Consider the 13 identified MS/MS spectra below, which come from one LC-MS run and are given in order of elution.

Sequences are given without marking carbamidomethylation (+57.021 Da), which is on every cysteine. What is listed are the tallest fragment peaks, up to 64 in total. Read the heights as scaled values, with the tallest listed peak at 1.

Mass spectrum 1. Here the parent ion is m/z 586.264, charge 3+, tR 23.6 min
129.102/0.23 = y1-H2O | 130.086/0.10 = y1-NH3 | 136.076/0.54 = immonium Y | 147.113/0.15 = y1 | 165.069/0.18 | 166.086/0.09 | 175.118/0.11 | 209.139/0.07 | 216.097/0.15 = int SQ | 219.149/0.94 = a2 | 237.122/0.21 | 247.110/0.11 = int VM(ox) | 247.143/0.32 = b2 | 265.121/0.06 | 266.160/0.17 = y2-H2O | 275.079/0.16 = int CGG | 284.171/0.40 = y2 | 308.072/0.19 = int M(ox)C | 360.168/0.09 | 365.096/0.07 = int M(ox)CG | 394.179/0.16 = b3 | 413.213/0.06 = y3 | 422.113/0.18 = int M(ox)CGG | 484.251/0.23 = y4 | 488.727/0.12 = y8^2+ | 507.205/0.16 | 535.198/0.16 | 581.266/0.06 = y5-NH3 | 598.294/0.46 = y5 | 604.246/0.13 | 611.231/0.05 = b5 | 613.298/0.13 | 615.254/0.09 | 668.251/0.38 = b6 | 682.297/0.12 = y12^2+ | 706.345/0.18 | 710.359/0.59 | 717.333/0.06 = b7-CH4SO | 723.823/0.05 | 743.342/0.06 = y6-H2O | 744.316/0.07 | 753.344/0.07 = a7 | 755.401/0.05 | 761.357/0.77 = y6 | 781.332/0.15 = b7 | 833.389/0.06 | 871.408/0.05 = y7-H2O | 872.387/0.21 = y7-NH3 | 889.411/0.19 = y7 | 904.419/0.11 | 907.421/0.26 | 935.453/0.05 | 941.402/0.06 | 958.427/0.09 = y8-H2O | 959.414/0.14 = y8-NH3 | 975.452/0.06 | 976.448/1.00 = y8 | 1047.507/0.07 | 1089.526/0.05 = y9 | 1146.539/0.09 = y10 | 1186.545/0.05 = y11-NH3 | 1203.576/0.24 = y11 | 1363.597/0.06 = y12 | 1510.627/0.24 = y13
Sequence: FVM(ox)CGGISQYNAEHK 99%

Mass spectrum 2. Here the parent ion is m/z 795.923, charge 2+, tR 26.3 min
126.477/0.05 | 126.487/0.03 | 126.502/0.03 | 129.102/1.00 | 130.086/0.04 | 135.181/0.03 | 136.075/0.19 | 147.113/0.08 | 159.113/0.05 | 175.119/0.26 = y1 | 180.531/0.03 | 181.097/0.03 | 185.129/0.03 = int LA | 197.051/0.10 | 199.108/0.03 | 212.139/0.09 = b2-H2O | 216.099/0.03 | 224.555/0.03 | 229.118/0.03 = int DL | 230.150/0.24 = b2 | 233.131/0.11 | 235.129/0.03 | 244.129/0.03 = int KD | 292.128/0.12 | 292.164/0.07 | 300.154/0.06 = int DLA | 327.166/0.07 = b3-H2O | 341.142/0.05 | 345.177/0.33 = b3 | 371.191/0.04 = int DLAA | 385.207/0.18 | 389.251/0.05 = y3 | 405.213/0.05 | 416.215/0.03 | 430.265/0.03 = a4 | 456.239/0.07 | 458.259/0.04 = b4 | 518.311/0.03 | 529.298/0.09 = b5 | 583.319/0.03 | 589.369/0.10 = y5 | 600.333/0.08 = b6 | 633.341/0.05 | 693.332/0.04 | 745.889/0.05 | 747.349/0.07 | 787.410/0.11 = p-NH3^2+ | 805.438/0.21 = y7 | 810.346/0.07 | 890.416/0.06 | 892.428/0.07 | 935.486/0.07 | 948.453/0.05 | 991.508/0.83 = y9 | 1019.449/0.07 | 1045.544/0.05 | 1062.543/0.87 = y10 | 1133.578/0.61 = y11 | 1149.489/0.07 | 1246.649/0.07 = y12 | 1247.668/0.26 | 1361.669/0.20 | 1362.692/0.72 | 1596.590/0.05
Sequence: TKDLAAGESETVTLR 99%

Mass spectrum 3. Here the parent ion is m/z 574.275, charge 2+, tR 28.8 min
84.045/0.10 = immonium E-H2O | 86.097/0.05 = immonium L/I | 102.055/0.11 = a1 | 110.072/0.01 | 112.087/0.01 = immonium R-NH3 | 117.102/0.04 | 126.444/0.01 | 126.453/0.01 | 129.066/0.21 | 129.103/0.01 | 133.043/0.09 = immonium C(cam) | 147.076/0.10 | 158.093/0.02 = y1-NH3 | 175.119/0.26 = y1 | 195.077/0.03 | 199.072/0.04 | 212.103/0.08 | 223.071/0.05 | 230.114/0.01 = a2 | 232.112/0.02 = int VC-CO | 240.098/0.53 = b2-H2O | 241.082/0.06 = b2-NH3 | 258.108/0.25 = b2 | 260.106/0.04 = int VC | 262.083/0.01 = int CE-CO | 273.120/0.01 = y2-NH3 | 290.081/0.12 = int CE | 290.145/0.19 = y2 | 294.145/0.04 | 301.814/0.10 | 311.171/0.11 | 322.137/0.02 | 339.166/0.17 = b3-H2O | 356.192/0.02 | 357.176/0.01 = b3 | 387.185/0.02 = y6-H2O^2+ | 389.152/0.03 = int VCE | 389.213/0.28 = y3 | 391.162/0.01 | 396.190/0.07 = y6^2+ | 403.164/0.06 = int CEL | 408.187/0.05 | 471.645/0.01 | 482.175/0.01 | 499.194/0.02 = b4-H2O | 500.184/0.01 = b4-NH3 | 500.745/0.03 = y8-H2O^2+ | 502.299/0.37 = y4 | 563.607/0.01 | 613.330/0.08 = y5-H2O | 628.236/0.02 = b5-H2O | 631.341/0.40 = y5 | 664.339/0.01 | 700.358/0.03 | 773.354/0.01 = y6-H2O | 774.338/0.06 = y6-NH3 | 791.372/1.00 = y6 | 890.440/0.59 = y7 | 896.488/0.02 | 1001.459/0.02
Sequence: EQVCELVDR 99%

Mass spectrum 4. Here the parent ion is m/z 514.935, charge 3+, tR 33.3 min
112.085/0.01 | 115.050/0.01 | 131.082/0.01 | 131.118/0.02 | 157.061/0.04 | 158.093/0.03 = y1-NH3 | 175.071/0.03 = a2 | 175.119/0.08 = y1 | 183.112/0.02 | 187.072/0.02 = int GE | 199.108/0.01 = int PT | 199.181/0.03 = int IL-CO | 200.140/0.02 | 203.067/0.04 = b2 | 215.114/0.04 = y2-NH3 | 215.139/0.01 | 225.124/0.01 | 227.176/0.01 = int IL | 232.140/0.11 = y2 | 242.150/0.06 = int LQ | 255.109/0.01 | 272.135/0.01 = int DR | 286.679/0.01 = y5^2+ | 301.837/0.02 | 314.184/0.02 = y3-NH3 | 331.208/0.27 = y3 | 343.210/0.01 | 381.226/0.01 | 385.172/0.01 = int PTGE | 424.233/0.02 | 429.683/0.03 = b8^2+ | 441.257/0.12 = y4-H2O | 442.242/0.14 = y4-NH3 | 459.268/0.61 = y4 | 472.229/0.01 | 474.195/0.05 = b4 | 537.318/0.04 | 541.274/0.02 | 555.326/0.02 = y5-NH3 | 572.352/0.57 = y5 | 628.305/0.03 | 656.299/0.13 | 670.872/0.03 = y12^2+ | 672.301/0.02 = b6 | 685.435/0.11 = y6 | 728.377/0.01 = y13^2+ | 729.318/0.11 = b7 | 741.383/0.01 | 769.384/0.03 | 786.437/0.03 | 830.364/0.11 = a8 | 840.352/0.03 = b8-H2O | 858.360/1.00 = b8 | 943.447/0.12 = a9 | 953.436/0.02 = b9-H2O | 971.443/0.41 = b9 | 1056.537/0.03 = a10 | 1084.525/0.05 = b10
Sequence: SDDRPTGEILQVGR 99%

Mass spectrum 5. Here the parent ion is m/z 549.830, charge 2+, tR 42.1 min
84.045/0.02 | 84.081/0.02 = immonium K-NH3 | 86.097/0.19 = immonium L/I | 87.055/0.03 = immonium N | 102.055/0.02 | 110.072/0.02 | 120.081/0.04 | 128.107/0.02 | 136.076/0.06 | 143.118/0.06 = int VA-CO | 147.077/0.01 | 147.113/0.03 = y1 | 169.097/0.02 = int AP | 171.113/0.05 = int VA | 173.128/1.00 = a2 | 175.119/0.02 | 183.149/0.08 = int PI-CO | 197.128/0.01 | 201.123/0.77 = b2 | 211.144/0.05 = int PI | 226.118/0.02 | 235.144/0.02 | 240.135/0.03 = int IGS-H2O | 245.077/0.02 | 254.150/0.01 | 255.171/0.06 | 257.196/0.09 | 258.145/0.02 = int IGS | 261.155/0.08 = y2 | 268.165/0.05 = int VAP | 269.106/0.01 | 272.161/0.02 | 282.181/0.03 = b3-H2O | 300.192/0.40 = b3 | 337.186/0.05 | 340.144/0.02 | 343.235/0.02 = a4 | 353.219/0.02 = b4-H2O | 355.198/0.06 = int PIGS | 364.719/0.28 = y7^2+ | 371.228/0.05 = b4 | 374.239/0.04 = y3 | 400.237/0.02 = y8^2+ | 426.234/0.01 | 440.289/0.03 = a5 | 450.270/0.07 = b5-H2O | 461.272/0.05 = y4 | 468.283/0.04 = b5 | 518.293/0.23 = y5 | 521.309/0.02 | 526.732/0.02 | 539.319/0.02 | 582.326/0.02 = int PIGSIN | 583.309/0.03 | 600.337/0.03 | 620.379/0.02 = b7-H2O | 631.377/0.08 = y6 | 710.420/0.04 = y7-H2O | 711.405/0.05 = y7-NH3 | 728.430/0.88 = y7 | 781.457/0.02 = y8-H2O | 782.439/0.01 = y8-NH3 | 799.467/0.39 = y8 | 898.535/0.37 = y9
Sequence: SIVAPIGSINK 99%

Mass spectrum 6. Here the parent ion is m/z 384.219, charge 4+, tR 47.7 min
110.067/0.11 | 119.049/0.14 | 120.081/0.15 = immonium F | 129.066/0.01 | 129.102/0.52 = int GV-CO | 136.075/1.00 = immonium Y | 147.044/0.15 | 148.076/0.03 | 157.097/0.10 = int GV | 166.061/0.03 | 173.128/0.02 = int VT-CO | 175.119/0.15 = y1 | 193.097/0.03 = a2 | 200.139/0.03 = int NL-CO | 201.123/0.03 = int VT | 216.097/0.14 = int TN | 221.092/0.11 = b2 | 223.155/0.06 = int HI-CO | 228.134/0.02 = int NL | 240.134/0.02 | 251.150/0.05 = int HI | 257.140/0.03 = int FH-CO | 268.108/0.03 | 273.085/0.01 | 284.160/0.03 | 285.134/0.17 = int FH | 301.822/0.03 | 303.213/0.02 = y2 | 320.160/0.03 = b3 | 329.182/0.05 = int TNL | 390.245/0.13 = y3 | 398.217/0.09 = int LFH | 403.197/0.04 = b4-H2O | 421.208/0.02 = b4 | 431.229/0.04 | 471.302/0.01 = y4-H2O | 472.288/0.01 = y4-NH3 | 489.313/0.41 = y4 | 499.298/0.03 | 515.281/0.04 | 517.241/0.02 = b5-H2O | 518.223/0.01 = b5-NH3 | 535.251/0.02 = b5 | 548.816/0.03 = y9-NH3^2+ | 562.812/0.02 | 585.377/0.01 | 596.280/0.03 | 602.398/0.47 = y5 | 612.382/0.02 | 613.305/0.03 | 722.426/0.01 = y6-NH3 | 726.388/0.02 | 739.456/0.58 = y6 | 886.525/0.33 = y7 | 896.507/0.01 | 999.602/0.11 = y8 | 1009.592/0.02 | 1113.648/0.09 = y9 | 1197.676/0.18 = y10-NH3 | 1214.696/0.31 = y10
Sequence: YGVTNLFHIVSKR 99%

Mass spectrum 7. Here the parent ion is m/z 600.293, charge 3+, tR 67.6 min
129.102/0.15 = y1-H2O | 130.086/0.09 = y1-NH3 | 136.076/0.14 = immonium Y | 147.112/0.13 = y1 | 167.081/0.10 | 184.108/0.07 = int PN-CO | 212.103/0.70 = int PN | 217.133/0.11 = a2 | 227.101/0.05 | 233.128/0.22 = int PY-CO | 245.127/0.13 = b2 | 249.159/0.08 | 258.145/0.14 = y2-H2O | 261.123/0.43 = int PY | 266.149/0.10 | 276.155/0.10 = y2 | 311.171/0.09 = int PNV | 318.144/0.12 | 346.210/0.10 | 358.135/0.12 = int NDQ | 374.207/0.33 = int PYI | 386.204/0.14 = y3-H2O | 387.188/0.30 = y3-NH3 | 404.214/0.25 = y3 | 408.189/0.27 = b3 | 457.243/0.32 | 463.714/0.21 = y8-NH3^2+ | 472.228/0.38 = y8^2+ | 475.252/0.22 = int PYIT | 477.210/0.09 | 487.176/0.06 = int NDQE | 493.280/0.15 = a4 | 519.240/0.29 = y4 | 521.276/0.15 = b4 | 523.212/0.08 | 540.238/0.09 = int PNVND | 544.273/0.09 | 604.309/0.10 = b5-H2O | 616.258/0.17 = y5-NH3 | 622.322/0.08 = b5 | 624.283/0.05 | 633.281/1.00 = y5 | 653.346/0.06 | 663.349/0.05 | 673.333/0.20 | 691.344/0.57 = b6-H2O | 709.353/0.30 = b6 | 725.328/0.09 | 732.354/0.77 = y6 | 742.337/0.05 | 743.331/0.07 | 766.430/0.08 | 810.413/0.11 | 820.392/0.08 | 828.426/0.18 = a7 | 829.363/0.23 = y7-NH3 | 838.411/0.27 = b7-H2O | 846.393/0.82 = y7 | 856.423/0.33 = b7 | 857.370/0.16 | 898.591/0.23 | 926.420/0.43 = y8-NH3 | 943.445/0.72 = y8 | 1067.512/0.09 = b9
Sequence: FPYITSFPNVNDQEK 95%

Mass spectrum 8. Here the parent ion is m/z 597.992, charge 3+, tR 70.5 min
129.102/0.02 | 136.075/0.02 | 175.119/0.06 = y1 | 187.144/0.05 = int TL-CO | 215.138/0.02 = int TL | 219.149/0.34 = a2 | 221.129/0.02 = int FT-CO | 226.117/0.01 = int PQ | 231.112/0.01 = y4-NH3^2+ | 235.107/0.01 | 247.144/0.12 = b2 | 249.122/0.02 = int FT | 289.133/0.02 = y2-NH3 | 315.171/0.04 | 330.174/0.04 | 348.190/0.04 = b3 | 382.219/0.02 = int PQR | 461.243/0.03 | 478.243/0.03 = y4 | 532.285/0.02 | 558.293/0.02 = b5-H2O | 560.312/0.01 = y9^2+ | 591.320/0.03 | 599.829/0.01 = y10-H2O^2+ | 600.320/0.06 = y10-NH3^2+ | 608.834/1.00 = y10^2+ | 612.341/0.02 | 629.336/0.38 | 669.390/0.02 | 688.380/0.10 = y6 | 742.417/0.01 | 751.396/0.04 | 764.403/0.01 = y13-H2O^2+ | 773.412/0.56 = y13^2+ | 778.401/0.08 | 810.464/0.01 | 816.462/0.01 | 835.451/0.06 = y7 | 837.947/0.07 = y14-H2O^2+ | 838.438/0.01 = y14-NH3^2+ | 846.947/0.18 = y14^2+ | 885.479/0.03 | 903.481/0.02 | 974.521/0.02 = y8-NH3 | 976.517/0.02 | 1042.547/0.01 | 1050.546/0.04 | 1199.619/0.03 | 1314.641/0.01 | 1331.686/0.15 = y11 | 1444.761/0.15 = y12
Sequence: VFTLDPQRFPLATMR 99%

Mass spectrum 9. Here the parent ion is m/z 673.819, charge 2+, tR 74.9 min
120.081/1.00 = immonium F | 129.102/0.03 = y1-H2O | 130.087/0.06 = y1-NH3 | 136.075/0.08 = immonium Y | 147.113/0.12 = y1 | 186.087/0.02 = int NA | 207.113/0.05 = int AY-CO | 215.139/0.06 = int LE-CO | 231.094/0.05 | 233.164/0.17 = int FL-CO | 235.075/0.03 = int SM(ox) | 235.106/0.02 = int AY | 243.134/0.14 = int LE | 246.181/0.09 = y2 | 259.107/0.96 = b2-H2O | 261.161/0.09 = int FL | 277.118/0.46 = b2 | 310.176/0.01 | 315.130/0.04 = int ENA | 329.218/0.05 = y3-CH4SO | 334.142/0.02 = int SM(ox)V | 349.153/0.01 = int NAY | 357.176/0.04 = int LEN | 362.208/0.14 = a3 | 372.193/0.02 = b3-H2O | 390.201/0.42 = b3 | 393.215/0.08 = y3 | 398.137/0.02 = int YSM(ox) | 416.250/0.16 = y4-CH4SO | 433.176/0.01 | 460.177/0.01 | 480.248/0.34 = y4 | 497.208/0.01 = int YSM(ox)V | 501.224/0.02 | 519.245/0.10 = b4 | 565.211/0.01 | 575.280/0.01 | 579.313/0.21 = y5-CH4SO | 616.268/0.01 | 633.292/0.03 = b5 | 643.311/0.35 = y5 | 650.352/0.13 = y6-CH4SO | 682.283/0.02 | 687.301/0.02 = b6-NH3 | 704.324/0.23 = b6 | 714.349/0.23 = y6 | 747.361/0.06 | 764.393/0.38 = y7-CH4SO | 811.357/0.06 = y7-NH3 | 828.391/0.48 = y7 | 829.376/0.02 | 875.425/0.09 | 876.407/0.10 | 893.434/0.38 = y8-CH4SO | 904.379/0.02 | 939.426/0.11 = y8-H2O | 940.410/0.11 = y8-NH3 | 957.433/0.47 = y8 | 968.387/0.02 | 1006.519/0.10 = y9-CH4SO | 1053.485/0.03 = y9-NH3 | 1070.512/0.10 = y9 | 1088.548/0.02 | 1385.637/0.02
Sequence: (ac)-SFLENAYSM(ox)VK 99%

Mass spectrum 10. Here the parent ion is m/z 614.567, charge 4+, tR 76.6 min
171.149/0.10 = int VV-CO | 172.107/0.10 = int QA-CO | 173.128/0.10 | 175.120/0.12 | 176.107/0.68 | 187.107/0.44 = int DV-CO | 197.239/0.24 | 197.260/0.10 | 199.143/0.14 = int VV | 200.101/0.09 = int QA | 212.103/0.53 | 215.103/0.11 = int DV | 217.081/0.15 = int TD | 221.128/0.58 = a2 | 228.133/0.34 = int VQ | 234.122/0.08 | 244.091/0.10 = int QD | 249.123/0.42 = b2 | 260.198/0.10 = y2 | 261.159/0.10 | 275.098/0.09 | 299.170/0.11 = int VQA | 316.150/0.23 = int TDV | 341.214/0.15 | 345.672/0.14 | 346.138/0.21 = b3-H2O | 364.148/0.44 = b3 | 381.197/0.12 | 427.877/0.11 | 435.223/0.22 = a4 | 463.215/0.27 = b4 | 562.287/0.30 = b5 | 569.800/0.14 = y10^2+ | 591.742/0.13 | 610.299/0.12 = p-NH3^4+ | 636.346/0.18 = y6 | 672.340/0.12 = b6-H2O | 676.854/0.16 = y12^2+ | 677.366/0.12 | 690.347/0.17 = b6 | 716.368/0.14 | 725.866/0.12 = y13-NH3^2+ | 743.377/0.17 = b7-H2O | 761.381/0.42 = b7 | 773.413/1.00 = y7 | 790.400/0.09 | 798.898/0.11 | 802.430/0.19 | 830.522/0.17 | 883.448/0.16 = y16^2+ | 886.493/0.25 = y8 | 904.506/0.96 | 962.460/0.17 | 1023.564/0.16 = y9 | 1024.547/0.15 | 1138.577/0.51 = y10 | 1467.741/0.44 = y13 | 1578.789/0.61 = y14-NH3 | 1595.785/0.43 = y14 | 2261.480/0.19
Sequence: FTDVVQAVQDTIDHIHSTTSIK 99%

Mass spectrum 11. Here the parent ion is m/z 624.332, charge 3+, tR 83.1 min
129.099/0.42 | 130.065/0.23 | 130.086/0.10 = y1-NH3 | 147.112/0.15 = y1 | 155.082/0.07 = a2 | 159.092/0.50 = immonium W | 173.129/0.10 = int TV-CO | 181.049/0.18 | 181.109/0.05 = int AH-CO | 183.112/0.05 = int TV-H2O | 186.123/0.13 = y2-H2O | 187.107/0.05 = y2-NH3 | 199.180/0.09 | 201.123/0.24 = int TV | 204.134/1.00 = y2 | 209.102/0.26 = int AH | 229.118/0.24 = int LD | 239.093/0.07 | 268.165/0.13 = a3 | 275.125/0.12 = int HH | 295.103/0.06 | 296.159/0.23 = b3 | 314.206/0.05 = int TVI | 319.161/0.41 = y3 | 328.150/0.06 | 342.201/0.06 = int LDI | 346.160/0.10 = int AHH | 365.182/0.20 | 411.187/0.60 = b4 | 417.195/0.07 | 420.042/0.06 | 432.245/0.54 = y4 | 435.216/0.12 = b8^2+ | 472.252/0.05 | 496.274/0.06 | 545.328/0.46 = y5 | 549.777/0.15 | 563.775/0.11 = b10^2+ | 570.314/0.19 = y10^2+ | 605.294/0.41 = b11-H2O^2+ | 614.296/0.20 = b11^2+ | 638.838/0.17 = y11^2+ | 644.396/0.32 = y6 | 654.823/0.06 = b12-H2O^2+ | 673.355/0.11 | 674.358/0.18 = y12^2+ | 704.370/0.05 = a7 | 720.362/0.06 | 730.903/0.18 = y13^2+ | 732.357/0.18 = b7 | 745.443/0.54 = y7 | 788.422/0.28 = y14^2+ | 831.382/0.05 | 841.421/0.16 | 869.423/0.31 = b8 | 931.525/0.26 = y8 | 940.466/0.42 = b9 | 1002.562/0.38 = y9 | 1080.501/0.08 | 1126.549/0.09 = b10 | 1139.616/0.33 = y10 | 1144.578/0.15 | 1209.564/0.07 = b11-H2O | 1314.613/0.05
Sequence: (pyro)-QALDIAHHAWTVILDGK 99%

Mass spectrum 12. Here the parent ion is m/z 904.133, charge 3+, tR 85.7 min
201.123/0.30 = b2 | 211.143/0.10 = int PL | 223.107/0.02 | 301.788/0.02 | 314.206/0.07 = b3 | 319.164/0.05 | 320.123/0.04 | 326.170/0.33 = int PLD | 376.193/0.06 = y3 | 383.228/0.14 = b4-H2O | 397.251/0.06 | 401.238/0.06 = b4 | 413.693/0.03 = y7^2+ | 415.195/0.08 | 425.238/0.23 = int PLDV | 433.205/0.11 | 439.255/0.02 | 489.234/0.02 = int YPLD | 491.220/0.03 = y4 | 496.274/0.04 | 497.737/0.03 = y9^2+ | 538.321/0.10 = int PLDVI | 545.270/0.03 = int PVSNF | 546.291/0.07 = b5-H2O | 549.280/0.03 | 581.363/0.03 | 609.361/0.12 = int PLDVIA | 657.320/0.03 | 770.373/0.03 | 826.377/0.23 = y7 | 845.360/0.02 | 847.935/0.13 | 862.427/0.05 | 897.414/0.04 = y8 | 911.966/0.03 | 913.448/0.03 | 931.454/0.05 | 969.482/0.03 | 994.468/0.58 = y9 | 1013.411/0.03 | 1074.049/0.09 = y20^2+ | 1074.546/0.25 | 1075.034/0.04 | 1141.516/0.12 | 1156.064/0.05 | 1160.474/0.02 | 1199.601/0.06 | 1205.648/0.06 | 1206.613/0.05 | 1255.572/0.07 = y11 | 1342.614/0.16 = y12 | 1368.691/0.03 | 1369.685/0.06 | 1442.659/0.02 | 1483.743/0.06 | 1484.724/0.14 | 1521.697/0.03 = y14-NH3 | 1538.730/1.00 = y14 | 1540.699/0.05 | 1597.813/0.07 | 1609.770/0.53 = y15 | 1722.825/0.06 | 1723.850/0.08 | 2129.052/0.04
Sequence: SLISYPLDVIAPVSNFPAPTHDNSR 99%

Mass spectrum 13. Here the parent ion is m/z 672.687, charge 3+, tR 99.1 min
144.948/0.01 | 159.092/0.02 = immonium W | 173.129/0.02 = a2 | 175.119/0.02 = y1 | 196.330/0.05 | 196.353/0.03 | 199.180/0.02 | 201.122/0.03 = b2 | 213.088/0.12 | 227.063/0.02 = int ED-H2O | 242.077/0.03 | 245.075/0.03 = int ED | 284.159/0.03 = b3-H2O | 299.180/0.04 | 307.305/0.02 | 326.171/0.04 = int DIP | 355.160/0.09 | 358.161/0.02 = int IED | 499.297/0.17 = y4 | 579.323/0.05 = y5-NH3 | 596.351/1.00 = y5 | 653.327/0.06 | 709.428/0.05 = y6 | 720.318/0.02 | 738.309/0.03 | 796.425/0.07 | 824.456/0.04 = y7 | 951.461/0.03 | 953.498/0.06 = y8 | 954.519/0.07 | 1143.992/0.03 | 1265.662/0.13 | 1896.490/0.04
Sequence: VTTWYDALIEDIPPINR 90%

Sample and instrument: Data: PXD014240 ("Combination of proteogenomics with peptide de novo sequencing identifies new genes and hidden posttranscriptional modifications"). Source species: Sordaria macrospora. The sample: strain: R19027 (wild type); genotype: wild type; genome: PRJNA391581; material: mycelium; time: 7 days; medium: BMM liquid medium; method: trypsin digestion, pH 8. Proteins were subjected to digestion with trypsin.